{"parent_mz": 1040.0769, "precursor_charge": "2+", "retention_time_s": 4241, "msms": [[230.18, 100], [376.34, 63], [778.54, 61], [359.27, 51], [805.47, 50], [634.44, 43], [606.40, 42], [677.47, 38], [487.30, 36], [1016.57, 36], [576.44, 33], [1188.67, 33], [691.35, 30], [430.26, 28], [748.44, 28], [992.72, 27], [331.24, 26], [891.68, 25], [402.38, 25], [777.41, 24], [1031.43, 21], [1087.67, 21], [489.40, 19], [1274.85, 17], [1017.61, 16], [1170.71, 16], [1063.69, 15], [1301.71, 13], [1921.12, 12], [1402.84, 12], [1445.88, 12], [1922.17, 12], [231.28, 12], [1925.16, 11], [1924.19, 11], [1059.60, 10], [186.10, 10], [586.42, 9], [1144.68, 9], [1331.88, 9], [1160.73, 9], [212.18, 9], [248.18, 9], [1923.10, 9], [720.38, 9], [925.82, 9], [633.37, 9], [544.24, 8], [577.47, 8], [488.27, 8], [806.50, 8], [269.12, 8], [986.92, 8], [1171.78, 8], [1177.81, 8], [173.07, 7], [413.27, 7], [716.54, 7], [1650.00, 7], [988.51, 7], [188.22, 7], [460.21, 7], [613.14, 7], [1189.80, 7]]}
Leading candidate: (tmt)-EAGFGGGPNATITTSLK(tmt) [99%]
PTMs: a TMT 6/10/11-plex tag on the N-terminus and a TMT 6/10/11-plex tag on K17
Precursor error: -1.0 ppm
Matched intensity: 77%
Backbone bonds with an ion: 16 of 16
Observed mass: 2078.139 Da
Ions assigned:
- y1+, 376.34
- y5+, 778.54
- b1+, 359.27
- b7+, 805.47
- b4+, 634.44
- a4+, 606.40
- y4+, 677.47
- b3+, 487.30
- b9+, 1016.57
- y3+, 576.44
- b11+, 1188.67
- b5+, 691.35
- b2+, 430.26
- b6+, 748.44
- y7+, 992.72
- a1+, 331.24
- y6+, 891.68
- a2+, 402.38
- a7+, 777.41
- prec-H2O++, 1031.43
- b10+, 1087.67
- y2+, 489.40
- y10+, 1274.85
- b9+ isotope, 1017.61
- b11-H2O+, 1170.71
- y8+, 1063.69
- b12+, 1301.71
- b13+, 1402.84
- y13+, 1445.88
- a10+, 1059.60
- y11+, 1331.88
- y9-NH3+, 1160.73
- a6+, 720.38
- y3+ isotope, 577.47
- b3+ isotope, 488.27
- b7+ isotope, 806.50
- b11-H2O+ isotope, 1171.78
- y9+, 1177.81
- b2-NH3+, 413.27
- y15+, 1650.00
- a9+, 988.51
- b11+ isotope, 1189.80

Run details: This sample is of Homo sapiens origin. Digestion protease: trypsin. The peptide ions were fragmented by HCD; the mass spectrometer was Orbitrap Fusion. Low-resolution MS/MS; allow 0.5 m/z on fragment masses.